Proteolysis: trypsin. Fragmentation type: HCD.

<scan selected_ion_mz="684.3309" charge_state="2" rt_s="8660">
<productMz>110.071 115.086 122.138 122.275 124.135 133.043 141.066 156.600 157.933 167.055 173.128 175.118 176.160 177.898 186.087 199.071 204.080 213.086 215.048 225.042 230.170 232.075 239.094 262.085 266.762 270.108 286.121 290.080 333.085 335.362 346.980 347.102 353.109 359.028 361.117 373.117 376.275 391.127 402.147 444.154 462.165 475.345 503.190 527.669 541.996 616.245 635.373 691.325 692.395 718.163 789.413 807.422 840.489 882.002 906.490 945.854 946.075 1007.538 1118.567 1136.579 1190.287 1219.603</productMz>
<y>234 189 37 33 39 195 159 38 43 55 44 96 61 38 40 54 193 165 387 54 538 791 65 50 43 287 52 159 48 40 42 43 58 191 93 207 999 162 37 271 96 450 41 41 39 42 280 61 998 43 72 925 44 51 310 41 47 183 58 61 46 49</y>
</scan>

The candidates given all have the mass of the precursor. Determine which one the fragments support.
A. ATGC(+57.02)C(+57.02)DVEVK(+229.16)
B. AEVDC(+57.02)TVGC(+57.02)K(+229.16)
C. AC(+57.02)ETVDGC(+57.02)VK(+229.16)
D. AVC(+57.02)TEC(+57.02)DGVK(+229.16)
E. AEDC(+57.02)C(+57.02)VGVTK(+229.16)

Answer C: AC(+57.02)ETVDGC(+57.02)VK(+229.16). Number of matched b and y ions: 2 for A, 2 for B, 11 for C, 3 for D and 1 for E.

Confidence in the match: very high
Ions assigned:
| m/z | ion |
|---|---|
| 376.275 | y1 |
| 475.345 | y2 |
| 635.373 | y3 |
| 692.395 | y4 |
| 807.422 | y5 |
| 906.490 | y6 |
| 1007.538 | y7 |
| 1136.579 | y8 |
| 232.075 | b2 |
| 361.117 | b3 |
| 462.165 | b4 |
| 789.413 | y5-18 |
| 1118.567 | y8-18 |
| 444.154 | b4-18 |
| 204.080 | a2 |
| 262.085 | C(+57.02)E-28 internal |
| 290.080 | C(+57.02)E internal |
| 333.085 | DGC(+57.02) internal |
| 373.117 | C(+57.02)ET-18 internal |
| 391.127 | C(+57.02)ET internal |
| 133.043 | immonium C(cam) |
| 230.170 | intact tag |